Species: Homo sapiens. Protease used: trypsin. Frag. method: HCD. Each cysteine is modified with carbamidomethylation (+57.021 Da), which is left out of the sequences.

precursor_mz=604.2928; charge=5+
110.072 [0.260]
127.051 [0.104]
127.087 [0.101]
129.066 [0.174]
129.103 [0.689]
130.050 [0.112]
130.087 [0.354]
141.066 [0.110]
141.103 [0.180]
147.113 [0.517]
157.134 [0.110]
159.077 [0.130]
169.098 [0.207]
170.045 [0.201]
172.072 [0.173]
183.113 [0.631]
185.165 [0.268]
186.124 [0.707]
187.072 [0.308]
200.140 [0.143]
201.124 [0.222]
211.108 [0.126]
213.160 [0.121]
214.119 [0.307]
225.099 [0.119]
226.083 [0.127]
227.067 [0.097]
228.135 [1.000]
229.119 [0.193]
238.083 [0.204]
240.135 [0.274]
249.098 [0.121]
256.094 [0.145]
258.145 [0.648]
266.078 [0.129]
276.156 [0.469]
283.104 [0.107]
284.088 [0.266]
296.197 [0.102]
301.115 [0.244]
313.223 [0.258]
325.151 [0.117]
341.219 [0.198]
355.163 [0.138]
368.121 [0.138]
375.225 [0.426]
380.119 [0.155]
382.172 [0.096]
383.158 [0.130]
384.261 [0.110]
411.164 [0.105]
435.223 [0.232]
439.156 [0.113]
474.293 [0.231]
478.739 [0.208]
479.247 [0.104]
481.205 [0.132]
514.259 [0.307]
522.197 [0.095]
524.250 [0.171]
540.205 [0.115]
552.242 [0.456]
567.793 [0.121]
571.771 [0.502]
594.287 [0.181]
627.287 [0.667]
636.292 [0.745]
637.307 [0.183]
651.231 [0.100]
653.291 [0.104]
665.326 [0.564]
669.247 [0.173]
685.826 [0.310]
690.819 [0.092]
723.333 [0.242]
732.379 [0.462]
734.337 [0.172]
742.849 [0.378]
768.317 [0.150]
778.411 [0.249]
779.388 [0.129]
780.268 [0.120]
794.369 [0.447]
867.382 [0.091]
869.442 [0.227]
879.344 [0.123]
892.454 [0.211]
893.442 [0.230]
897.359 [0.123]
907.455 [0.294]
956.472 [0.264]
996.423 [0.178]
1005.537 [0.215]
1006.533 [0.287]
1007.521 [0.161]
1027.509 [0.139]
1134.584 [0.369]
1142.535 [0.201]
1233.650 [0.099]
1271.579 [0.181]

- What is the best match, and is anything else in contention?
  AGVLADDHLIEVNGENVEDASHEEVVEK
Match probability: 99%

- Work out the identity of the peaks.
  - 228.135: b3
- 636.292: y11^2
- 186.124: int. VN-28
- 129.103: y1-18
- 627.287: y11-18^2
- 258.145: y2-18
- 147.113: y1
- 571.771: y10^2
- 276.156: y2
- 732.379: y6
- 375.225: y3
- 742.849: y13^2
- 1134.584: b11
- 130.087: y1-17
- 685.826: y12^2
- 187.072: int. AD
- 214.119: int. VN
- 514.259: y9^2
- 185.165: int. VL-28
- 956.472: y8
- 110.072: immonium H
- 313.223: a4
- 301.115: int. NGE
- 435.223: y7^2
- 474.293: y4
- 869.442: y7
- 201.124: int. EV-28
- 1005.537: b10
- 892.454: b9
- 478.739: y8^2
- 1142.535: y10
- 341.219: b4
- 229.119: int. EV
- 1271.579: y11
- 129.066: b2
- 172.072: int. NG
- 734.337: y13-17^2
- 200.140: a3
- 1027.509: y9
- 368.121: int. DDH
- 481.205: int. DDHL
- 159.077: int. AS
- 211.108: int. EV-18
- 567.793: b11^2
- 213.160: int. VL
- 225.099: int. SH
- 439.156: int. ADDH
- 141.066: int. AS-18
- 283.104: int. NGE-18
- 411.164: int. DASH
- 1233.650: b12

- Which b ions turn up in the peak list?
  b2, b3, b4, b9, b10, b11 and b12.

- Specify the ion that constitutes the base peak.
  It is b3 at m/z 228.135: the first 3 residues (AGV), charge 1+.

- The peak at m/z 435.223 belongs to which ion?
  mz=435.223; ion=y7^2; description=the last 7 residues (HEEVVEK), charge 2+

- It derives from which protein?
  Na(+)/H(+) exchange regulatory cofactor NHE-RF3 (PDZK1, Q5T2W1), residues 172 to 199; it is shared, with other genes numbering 1.